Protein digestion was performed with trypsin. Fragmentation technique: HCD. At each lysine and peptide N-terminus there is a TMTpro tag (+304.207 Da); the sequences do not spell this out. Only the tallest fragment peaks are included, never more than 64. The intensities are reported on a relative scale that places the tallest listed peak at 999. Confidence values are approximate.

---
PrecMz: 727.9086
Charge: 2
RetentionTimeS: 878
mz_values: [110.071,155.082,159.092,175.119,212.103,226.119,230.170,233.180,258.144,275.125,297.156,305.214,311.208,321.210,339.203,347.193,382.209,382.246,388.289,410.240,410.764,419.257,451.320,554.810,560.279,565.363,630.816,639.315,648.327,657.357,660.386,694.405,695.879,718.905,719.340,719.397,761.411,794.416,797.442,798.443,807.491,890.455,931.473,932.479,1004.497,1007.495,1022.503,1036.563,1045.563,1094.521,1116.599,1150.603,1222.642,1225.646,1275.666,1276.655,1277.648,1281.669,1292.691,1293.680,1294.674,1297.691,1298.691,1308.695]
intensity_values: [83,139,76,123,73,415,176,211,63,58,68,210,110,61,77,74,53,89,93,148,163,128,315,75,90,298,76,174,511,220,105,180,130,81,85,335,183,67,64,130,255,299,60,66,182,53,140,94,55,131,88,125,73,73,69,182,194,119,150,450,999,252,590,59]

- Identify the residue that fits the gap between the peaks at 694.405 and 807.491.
  The peaks are 113.086 apart, matching leucine or isoleucine (L/I) with residue mass 113.084.

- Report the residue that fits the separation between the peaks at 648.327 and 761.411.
  The spacing comes out at 113.084. That corresponds to leucine or isoleucine (L/I), residue mass 113.084.

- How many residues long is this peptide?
  Length: 7 residues.

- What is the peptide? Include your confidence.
  NNDLENK
Confidence: 0.95
Alternative assignments: none

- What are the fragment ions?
  whole tag 305.214, b1 419.257, y1 451.320, y2 565.363, b3 648.327, y3 694.405, prec-H2O++ 718.905, prec-NH3++ 719.397, b4 761.411, y4 807.491, b5 890.455, b6 1004.497, y6 1036.563

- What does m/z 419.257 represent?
  The signal at m/z 419.257 corresponds to b1, namely the first residue (N), charge 1+.